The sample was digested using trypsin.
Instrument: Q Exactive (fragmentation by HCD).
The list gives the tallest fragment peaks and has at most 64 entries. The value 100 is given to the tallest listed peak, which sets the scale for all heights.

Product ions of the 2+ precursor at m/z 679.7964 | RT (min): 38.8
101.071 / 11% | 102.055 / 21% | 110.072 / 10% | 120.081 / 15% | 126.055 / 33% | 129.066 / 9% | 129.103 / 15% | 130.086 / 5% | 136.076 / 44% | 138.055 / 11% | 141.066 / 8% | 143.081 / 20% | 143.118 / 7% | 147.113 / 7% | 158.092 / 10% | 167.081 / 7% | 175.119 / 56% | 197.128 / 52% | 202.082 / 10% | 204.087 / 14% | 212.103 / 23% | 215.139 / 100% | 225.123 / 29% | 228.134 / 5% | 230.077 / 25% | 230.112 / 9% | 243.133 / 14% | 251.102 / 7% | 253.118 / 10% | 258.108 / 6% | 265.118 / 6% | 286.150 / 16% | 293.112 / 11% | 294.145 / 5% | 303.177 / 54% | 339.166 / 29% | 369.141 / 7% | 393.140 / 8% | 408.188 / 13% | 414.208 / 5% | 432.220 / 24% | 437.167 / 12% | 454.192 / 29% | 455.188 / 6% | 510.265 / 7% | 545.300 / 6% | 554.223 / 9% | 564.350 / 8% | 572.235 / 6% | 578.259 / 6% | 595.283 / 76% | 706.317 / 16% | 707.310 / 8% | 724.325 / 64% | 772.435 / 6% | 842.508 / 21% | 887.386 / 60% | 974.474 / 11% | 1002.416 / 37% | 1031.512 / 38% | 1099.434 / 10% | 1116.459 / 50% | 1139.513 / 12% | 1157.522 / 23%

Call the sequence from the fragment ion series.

The precursor is at m/z 679.7964, its charge is 2+, and its neutral mass is 1357.578 Da.

y-ion ladder, read starting at the C-terminus, from H2O plus a proton (19.018):
y1 175.119: +156.101 = R
y2 303.177: +128.058 = Q
y3 432.220: +129.043 = E
y4 595.283: +163.063 = Y
y5 724.325: +129.042 = E
y6 887.386: +163.061 = Y
y7 1002.416: +115.030 = D
y8 1116.459: +114.043 = N
The last y ion falls 242.13 short of MH+, which corresponds to a gap, perhaps E + L/I, or K + N

That gives <242.13>NDYEYEQR; these steps do not settle the rest.

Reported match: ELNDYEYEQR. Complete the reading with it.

The gap of 242.13 is EL, calculated 242.127.
Whole peptide: calculated 1357.579 Da, measured 1357.578.

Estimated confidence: 99%
Peak labels: 101.07 -> imm Q, 102.06 -> a_1, 136.08 -> imm Y, 158.09 -> y_1-NH3, 175.12 -> y_1, 202.08 -> ND-CO internal, 215.14 -> a_2, 225.12 -> b_2-H2O, 228.13 -> LN internal, 230.08 -> ND internal, 230.11 -> EQ-CO internal, 243.13 -> b_2, 258.11 -> EQ internal, 265.12 -> YE-CO internal, 286.15 -> y_2-NH3, 293.11 -> YE internal, 303.18 -> y_2, 339.17 -> b_3-H2O, 393.14 -> NDY internal, 414.21 -> y_3-H2O, 432.22 -> y_3, 454.19 -> b_4-H2O, 578.26 -> y_4-NH3, 595.28 -> y_4, 706.32 -> y_5-H2O, 724.33 -> y_5, 887.39 -> y_6, 1002.42 -> y_7, 1099.43 -> y_8-NH3, 1116.46 -> y_8